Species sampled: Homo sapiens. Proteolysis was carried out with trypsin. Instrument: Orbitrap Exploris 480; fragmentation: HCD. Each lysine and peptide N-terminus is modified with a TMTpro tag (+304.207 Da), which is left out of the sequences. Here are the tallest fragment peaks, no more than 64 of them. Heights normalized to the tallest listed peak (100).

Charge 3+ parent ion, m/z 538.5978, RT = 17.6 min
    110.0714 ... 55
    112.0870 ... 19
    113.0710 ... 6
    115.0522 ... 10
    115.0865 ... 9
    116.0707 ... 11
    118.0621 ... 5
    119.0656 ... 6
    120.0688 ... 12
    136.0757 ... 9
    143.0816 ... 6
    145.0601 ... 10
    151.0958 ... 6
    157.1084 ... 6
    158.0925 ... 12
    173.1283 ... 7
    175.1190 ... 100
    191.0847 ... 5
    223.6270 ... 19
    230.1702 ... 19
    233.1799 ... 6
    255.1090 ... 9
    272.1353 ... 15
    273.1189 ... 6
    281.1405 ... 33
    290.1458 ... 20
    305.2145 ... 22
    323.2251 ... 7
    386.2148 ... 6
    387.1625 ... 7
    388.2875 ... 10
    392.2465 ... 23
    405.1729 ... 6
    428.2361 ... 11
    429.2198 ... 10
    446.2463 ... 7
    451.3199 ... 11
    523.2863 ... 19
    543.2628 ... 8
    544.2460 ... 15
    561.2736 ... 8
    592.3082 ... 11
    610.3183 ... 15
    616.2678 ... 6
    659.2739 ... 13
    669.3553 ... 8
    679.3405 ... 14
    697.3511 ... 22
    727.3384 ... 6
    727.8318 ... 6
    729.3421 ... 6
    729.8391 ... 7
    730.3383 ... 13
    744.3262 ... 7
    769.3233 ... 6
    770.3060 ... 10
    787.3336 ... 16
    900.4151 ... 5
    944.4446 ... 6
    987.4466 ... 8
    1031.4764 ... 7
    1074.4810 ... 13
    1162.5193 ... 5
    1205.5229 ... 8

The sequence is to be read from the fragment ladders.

The precursor at m/z 538.5978, charge 3+, has a neutral mass of 1612.772 Da.

y fragments, read from the C-terminus, starting with one water and one proton (19.018):
y1 175.1190: +156.1012 = R
y2 290.1458: +115.0268 = D
y3 446.2463: +156.1005 = R
y4 561.2736: +115.0273 = D
Last y ion to whole peptide (MH+): 1052.51 = a gap, left open

The b series goes from the N-terminus, and its starting value is a proton (1.007):
b1 392.2465: +391.2392 = S with the terminal +304.21
b2 523.2863: +131.0398 = M
b3 610.3183: +87.0320 = S
b4 697.3511: +87.0328 = S

Given the precursor mass, the b ion at 697.3511 and the y ion at 561.2736 break bonds that are 356.16 apart: a gap, left open

Result: SMSS<gap 356.16>DRDR, incomplete where a mass is shown.

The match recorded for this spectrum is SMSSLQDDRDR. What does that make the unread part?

The gap of 356.16 is LQD, calculated 356.170.
Peptide mass: 1612.780 Da (calculated).

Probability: 0.99
Explained peaks: 112.0870 [Imm-R-NH3]; 157.1084 [y(1)-H2O+]; 158.0925 [y(1)-NH3+]; 175.1190 [y(1)+]; 223.6270 [y(3)++]; 272.1353 [y(2)-H2O+]; 273.1189 [y(2)-NH3+]; 281.1405 [y(4)++]; 290.1458 [y(2)+]; 305.2145 [cleaved tag]; 387.1625 [int. DDR]; 392.2465 [b(1)+]; 428.2361 [y(3)-H2O+]; 429.2198 [y(3)-NH3+]; 446.2463 [y(3)+]; 523.2863 [b(2)+]; 543.2628 [y(4)-H2O+]; 544.2460 [y(4)-NH3+]; 561.2736 [y(4)+]; 592.3082 [b(3)-H2O+]; 610.3183 [b(3)+]; 659.2739 [y(5)-NH3+]; 669.3553 [a(4)+]; 679.3405 [b(4)-H2O+]; 697.3511 [b(4)+]; 787.3336 [y(6)-NH3+]; 900.4151 [y(7)-NH3+]; 987.4466 [y(8)-NH3+]; 1074.4810 [y(9)-NH3+]; 1205.5229 [y(10)-NH3+]